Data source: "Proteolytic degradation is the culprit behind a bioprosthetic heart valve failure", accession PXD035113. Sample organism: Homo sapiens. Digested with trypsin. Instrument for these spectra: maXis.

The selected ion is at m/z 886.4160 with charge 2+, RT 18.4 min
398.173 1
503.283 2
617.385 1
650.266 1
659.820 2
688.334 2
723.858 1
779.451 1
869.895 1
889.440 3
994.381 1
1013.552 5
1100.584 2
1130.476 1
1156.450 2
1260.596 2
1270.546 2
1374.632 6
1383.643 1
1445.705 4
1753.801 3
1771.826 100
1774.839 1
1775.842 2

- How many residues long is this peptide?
  15 residues.

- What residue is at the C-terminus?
  Arginine (R)

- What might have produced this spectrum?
  YYAGGC[Carbamidomethyl]SPHYILNTR - high

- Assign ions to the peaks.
  398.173 -> b3, 779.451 -> y6, 1013.552 -> y8, 1100.584 -> y9, 1156.450 -> b10, 1260.596 -> y10, 1374.632 -> y12, 1445.705 -> y13, 1771.826 -> p

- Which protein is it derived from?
  Complement component C8 beta chain (C8B, P07358), residues 195 to 209.

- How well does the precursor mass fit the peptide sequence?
  The computed m/z is 886.4147; the error is therefore +1.5 ppm.

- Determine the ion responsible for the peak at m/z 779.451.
  The m/z 779.451 peak is y6, meaning the last 6 residues (YILNTR), charge 1+.

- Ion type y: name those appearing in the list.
  y6, y8, y9, y10, y12 and y13.